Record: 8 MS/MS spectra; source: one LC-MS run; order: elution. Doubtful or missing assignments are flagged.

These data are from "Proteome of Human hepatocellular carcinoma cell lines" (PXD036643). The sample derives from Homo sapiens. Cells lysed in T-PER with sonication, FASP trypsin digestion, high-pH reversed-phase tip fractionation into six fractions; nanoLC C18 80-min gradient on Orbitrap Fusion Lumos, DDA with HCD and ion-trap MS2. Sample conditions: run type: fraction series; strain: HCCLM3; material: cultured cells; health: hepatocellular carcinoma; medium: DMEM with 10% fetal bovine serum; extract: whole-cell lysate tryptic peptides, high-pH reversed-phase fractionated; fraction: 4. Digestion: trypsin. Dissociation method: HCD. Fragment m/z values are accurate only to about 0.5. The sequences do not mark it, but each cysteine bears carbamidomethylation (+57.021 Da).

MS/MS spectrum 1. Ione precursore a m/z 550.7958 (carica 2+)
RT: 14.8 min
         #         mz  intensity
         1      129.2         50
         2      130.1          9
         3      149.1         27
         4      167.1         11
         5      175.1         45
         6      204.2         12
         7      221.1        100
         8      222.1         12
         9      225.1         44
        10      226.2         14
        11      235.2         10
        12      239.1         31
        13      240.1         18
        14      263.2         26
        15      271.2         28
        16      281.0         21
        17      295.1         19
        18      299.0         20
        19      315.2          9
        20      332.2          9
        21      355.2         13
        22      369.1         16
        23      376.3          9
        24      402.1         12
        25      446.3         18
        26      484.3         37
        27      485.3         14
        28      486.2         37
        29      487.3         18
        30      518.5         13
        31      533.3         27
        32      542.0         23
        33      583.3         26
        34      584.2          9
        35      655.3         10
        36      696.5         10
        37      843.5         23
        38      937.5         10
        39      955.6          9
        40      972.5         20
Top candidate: KEFLHNQGK, 99%
Modifications: none
Protein's organism: Homo sapiens
Peak labels:
mz,ion
129.2,y1-H2O
583.3,y5
843.5,y7
542.0,p-H2O++
972.5,y8
446.3,y4
518.5,b4
204.2,y2
696.5,y6
655.3,b5
937.5,b8-NH3
332.2,y3
584.2,y5 M+1
315.2,y3-NH3

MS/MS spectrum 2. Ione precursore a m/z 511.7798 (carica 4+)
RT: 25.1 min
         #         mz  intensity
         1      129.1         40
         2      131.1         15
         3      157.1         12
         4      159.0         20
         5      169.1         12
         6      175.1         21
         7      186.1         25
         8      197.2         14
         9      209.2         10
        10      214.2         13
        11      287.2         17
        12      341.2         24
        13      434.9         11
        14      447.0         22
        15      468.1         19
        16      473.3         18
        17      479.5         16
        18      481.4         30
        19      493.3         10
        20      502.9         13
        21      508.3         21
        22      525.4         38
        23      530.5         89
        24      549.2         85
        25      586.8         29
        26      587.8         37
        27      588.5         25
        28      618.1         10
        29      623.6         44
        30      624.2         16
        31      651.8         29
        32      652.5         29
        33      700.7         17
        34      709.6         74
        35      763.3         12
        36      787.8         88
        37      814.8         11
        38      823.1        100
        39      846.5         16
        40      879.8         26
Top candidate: TGQIAGVDKDGRPLQPHVR, 99%
Modifications: none
Protein's organism: Homo sapiens
Peak labels:
mz,ion
823.1,y15++
530.5,y9++
787.8,y14++
549.2,y15+++
709.6,y12++
525.4,y14+++
587.8,y10++
586.8,y16+++
651.8,y11++
879.8,y16++
508.3,y4
175.1,y1
159.0,b2
287.2,b3
624.2,b18+++
846.5,y7
131.1,a2
157.1,y1-H2O
493.3,b10++

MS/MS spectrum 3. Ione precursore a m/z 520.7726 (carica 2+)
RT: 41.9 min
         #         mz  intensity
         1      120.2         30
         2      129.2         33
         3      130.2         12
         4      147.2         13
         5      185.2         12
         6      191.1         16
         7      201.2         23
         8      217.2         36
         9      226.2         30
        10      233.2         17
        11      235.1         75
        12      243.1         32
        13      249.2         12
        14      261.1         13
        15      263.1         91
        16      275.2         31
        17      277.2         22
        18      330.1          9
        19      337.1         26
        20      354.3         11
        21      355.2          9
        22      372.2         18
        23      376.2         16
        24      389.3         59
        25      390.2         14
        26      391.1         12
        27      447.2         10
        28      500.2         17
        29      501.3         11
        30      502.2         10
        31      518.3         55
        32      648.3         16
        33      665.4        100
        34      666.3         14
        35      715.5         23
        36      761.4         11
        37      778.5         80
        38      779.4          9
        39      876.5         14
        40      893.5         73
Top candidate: FDLFENKK, 99%
Modifications: none
Peak labels:
mz,ion
665.4,y5
263.1,b2
778.5,y6
235.1,a2
893.5,y7
389.3,y3
518.3,y4
129.2,y1-H2O
275.2,y2
372.2,y3-NH3
500.2,y4-H2O
648.3,y5-NH3
376.2,b3
876.5,b7-H2O or y7-NH3
390.2,y3 M+1
666.3,y5 M+1
147.2,y1
761.4,y6-NH3
447.2,y7++
779.4,y6 M+1

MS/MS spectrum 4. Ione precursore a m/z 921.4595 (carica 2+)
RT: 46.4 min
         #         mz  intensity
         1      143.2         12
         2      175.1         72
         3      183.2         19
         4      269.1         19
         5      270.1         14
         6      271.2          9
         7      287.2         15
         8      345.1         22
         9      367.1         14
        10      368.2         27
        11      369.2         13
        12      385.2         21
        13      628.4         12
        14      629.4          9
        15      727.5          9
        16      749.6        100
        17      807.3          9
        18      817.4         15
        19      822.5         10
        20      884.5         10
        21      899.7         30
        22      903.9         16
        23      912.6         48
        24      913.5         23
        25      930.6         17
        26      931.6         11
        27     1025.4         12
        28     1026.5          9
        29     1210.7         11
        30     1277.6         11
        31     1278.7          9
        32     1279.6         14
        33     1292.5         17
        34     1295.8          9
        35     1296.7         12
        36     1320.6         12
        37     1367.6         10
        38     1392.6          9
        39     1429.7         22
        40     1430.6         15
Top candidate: AASDIAMTELPPTHPIR, carrying a sodium ion in place of a proton (+21.982 Da) at an undetermined site, 90%
Protein's organism: Homo sapiens
Peak labels:
mz,ion
175.1,y1
912.6,p-H2O++
368.2,y3-NH3
1429.7,a14
385.2,y3
930.6,y8
817.4,y7
367.1,b4
143.2,b2
1320.6,b13
1025.4,b10
931.6,y8 M+1
1026.5,b10 M+1

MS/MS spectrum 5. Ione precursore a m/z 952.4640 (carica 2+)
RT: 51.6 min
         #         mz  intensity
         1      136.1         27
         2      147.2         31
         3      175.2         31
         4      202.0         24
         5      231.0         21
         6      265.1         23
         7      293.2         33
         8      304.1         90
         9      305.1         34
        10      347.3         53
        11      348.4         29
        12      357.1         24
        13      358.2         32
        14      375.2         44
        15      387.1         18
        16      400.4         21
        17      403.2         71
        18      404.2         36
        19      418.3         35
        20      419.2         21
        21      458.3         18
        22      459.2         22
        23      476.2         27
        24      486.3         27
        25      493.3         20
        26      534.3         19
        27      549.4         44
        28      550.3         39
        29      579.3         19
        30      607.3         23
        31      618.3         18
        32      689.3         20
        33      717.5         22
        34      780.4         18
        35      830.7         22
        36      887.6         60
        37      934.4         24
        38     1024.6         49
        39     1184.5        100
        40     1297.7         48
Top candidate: YESNLICHGLQLEATR, 99%
Modifications: only the fixed ones
Protein's organism: Homo sapiens
Peak labels:
mz,ion
1184.5,y10
887.6,y8
347.3,y3
1024.6,y9
1297.7,y11
293.2,b2
175.2,y1
476.2,b4-H2O or y4
607.3,b5
265.1,a2
830.7,y7
459.2,y4-NH3
717.5,y6
579.3,a5
458.3,y4-H2O

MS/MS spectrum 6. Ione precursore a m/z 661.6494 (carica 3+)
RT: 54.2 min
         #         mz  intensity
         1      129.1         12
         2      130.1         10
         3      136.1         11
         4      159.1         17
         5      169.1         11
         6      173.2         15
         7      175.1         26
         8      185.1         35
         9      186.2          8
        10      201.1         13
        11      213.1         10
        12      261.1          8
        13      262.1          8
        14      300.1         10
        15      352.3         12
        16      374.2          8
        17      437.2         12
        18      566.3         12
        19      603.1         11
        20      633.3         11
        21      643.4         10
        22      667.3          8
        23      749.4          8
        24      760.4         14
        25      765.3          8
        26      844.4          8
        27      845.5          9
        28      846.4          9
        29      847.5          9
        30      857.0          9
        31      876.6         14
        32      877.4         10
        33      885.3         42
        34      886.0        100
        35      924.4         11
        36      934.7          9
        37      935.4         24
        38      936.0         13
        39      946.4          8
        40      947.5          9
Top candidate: TREGAEDKM[Oxidation]TSGDVLSNR selected as M+1, 25%; alternatively KSNSTRICNLTEEESSK, 15%; alternatively anything else, 60%
Peak labels for the leading candidate:
mz,ion
185.1,b3-H2O++
175.1,y1
760.4,y7
352.3,y6++

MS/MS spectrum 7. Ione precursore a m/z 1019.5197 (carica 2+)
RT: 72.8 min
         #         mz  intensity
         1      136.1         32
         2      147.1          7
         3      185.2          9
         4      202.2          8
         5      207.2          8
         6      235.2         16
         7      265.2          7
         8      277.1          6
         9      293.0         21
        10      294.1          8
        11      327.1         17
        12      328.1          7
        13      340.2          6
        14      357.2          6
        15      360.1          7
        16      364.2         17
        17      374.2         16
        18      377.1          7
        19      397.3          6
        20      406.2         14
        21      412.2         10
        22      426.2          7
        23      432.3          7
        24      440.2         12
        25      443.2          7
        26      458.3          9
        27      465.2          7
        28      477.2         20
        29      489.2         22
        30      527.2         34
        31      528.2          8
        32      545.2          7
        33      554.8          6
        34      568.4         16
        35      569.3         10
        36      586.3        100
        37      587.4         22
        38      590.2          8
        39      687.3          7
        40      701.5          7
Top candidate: LAYELYTEALGIDPN[Deamidated]NIK, 90%
Modifications: deamidation on N15
Protein's organism: Homo sapiens
Peak labels:
mz,ion
586.3,y5
136.1,immonium Y
489.2,y4
587.4,y5 M+1
477.2,b4
568.4,y5-H2O
374.2,y3
185.2,b2
590.2,b5
147.1,y1
357.2,y3-NH3

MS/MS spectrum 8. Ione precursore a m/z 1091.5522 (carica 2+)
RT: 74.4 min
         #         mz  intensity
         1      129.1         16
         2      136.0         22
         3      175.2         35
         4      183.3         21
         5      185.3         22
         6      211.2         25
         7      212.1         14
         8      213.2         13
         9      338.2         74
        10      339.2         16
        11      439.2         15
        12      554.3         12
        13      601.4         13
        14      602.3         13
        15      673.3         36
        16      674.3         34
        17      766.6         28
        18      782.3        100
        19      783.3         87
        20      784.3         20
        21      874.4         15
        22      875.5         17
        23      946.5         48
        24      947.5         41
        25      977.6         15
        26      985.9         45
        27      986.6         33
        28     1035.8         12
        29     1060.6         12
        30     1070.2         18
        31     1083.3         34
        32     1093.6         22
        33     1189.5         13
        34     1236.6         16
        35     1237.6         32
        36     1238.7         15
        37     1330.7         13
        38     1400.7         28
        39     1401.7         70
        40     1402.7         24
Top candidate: LVPLLDTGDIIIDGGNSEYR with a sodium ion in place of a proton (+21.982 Da); the site is not settled, 40%; alternatively anything else, 60%
Peak labels:
mz,ion
782.3,y7
338.2,y2
946.5,b9
985.9,y18++
673.3,b6
175.2,y1
1400.7,b13
136.0,immonium Y
185.3,a2
1236.6,y11
554.3,y4